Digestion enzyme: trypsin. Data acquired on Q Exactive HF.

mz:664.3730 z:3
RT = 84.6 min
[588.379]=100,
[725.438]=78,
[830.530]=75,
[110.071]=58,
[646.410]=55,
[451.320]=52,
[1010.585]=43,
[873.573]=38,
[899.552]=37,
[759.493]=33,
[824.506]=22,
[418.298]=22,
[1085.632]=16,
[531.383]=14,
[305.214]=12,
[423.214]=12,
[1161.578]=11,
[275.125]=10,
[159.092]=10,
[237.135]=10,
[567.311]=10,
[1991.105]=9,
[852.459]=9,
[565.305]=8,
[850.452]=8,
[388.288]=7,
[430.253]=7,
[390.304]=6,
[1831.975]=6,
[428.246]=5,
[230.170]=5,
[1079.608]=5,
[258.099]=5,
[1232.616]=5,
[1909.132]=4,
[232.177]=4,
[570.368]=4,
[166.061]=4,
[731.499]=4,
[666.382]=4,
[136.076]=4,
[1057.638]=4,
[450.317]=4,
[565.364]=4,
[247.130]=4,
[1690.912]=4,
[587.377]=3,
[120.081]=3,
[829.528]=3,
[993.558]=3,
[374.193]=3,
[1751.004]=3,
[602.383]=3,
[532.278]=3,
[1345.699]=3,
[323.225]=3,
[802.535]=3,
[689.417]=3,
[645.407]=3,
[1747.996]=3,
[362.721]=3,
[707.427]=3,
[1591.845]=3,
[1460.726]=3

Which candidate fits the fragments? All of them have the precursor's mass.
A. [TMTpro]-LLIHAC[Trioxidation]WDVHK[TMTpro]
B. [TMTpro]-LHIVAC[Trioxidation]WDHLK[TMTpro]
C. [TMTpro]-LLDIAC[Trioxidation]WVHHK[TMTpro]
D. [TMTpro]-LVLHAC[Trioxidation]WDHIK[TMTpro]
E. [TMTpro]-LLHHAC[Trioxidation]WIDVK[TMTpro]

Pick C, [TMTpro]-LLDIAC[Trioxidation]WVHHK[TMTpro].

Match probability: 90%
Assigned peaks: 110.071: imm(H) | 159.092: imm(W) | 237.135: int. VH | 247.130: int. HH-CO | 275.125: int. HH | 305.214: cleaved tag | 374.193: int. VHH | 390.304: a1+ | 418.298: b1+ | 423.214: int. WVH | 451.320: y1+ | 531.383: b2+ | 570.368: y2-H2O+ | 588.379: y2+ | 646.410: b3+ | 707.427: y3-H2O+ | 725.438: y3+ | 731.499: a4+ | 759.493: b4+ | 802.535: a5+ | 824.506: y4+ | 830.530: b5+ | 993.558: y5-NH3+ | 1010.585: y5+ | 1161.578: y6+ | 1232.616: y7+ | 1345.699: y8+ | 1460.726: y9+ | 1991.105: prec+